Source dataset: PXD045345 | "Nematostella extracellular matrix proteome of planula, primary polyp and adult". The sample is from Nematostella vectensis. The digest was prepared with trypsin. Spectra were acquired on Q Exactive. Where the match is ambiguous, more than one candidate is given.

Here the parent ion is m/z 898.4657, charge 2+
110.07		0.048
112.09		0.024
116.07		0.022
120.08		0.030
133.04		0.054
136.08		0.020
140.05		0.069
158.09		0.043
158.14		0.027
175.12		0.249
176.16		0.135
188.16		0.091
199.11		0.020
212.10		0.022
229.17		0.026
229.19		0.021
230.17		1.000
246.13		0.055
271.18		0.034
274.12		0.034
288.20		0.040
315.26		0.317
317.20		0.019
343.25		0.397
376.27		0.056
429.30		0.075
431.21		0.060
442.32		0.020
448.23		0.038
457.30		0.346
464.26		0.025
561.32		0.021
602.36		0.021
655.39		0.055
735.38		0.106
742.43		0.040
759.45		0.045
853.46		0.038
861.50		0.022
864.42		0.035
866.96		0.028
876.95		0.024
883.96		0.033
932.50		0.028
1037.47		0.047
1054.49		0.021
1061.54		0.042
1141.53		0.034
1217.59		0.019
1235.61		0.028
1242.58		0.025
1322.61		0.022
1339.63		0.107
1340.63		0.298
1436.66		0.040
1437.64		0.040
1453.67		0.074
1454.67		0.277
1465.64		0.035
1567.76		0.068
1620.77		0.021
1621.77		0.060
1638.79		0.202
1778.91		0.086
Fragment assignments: y1 +R = 175.12, y2 +L = 288.20, y3 +C[Carbamidomethyl] = 448.23, y4 +I = 561.32, y6 +SS = 735.38, y7 +E = 864.42, y8 +W[Trp->Kynurenin] = 1054.49, y9 +S = 1141.53, y10 +T = 1242.58, y11 +P = 1339.63, y12 +N = 1453.67, b1 +[TMT6plex]-I = 343.25, b2 +N = 457.30, b4 +PT = 655.39, b5 +S = 742.43, b6 +W[Trp->Kynurenin] = 932.50, b7 +E = 1061.54, b9 +SS = 1235.61, y1-NH3 = 158.09, y2-NH3 = 271.18, y3-NH3 = 431.21, y8-NH3 = 1037.47, b9-H2O = 1217.59, a1 = 315.26, a2 = 429.30, internal PT = 199.11, internal NP = 212.10, internal IC[Carbamidomethyl]-CO = 246.13, internal IC[Carbamidomethyl] = 274.12, immonium R-NH3 = 112.09, immonium C(cam) = 133.04, whole tag = 230.17
Peptide: [TMT6plex]-INPTSW[Trp->Kynurenin]ESSIC[Carbamidomethyl]LR
P(correct): 0.90
Next best: none found
Chemical formula: C74[13C]4H127N20[15N]O25S | Calculated monoisotopic mass: 1794.9137 Da | Bonds covered: 11 of 12 | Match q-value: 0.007 | Measured neutral mass: 1794.917 Da | Order not fixed by the main ion series: none